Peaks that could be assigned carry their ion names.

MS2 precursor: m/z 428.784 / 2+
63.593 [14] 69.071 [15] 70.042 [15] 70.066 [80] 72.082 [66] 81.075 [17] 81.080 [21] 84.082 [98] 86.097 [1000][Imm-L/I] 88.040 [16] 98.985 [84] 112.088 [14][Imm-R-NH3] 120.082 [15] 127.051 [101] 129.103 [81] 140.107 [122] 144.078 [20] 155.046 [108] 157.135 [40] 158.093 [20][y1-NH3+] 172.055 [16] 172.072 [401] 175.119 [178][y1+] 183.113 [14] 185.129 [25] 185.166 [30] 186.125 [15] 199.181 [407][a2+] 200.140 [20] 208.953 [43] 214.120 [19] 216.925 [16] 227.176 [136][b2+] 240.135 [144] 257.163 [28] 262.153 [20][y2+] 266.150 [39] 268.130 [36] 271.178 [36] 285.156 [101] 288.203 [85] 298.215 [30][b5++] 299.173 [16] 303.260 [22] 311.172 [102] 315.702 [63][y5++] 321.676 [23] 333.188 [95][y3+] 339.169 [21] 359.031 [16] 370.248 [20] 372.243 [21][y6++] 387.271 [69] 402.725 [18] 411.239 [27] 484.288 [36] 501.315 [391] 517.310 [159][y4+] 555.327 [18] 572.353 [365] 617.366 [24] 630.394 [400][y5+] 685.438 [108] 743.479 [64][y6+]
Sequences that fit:
1) IILK(prop)ASR - 0.90
Elemental formula: C39H73N11O10 | Calculated monoisotopic mass: 855.5542 Da | Bond coverage: 6 of 6 | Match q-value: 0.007 | Protein: DNA mismatch repair protein Msh2 (MSH2, P43246) | Protein positions: 632-638 | Organism: Homo sapiens | Precursor neutral mass: 855.553 Da

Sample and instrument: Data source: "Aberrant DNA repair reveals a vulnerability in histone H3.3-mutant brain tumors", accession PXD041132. In terms of species, the sample is from Homo sapiens. Protease: trypsin. Spectra were acquired by HCD fragmentation; the instrument was Q Exactive HF.